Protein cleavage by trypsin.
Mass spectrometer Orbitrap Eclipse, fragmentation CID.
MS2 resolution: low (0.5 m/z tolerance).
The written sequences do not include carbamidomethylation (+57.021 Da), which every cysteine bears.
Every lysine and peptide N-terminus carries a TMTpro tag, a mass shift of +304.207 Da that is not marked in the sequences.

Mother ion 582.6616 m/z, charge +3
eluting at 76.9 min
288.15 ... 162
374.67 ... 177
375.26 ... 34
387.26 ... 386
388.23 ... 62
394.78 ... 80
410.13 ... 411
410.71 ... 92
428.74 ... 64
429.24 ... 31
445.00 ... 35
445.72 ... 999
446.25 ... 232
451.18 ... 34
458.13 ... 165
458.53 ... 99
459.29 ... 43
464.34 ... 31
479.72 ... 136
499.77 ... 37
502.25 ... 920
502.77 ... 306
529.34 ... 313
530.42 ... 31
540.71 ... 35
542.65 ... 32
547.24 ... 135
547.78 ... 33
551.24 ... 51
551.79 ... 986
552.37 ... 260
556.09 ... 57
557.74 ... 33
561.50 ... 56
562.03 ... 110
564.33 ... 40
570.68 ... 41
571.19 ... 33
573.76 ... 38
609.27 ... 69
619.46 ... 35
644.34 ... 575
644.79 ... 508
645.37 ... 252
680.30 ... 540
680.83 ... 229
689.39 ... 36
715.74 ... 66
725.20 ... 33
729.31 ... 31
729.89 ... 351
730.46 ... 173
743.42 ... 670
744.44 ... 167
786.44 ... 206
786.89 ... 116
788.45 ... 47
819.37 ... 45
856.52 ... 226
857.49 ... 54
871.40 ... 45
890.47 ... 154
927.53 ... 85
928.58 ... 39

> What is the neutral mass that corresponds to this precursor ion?
Multiplying (m/z − 1.00728) by 3 gives a neutral mass of 1744.963 Da.

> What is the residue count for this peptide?
A total of 14 residues.

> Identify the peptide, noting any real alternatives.
1. DAQEAALVDAAVLR	0.99

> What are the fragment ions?
288.15,y2
374.67,b4(2+)
387.26,y3
388.23,y3 isotope
428.74,y8(2+)
464.34,y9(2+)
499.77,y10(2+)
502.25,b7(2+)
529.34,y5
530.42,y5 isotope
551.79,b8(2+)
564.33,y11(2+)
609.27,b9(2+)
644.34,y6
644.79,b10(2+)
680.30,b11(2+)
729.89,b12(2+)
743.42,y7
744.44,y7 isotope
786.44,b13(2+)
819.37,b5
856.52,y8
857.49,y8 isotope
890.47,b6
927.53,y9
928.58,y9 isotope

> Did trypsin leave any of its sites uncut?
No, none.

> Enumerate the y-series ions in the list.
y2, y3, y5, y6, y7, y8, y9, y10 and y11.

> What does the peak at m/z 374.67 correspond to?
Peak at m/z 374.67, assigned b4(2+): the first 4 residues (DAQE), charge 2+.

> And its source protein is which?
Uncharacterized protein (KY5_3556c, A0A291QAU2), residues 73 to 86.